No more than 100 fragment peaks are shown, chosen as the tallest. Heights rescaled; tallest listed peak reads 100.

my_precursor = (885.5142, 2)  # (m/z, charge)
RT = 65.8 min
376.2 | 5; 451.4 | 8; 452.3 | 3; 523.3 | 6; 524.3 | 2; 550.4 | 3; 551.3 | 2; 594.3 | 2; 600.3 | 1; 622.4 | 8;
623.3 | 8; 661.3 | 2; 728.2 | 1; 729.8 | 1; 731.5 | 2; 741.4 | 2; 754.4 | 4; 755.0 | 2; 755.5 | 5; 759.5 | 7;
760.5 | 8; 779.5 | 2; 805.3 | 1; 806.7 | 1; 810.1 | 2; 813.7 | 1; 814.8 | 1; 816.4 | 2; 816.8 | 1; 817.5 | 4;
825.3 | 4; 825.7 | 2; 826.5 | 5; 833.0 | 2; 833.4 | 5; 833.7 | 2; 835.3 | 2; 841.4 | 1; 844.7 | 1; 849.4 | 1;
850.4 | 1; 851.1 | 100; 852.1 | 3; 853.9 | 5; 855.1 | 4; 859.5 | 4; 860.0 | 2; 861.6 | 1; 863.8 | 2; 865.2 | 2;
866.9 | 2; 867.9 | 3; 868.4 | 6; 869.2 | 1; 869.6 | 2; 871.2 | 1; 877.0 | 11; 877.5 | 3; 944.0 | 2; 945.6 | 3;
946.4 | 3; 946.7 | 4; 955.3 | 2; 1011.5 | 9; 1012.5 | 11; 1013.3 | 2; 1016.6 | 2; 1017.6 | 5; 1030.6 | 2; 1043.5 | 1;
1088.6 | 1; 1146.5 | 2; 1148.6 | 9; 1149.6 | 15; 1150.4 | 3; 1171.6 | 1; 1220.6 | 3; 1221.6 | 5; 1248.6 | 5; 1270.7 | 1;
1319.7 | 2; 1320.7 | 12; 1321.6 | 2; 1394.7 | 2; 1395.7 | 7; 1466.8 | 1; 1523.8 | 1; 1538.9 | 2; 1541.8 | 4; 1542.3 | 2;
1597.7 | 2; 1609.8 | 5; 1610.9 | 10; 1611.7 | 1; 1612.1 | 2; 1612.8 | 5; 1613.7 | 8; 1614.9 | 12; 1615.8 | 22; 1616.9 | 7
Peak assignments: 451.4 y1; 550.4 y2; 754.4 y4; 1011.5 y7; 1148.6 y8; 1394.7 y10; 376.2 b1; 523.3 b2; 622.4 b3; 759.5 b4; 816.4 b5; 945.6 b6; 1220.6 b9; 1319.7 b10; 594.3 a3; 452.3 y1 isotope; 524.3 b2 isotope
Peptide matches:
1. (+304.21)-AFVHGEAGFVK(+304.21) (confidence 90%)
Mods: a TMTpro tag on the N-terminus and a TMTpro tag on K11 | Formula: C71[13C]14H130N16[15N]4O20 | Theoretical neutral mass: 1769.0121 Da | Intensity explained: 17% | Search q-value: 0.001 | Source protein: Iron utilization protein (KY5_1423, A0A291Q3Y7) | Observed mass: 1769.014 Da | Cleavage: one end was not made by the enzyme | Order not fixed by the main ion series: G8-F9

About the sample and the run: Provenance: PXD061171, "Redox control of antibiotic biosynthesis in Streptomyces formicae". The sample was prepared from Streptomyces formicae. Cleavage enzyme: trypsin. Instrument = Orbitrap Eclipse; fragmentation = CID. MS2 resolution: low (0.5 m/z tolerance).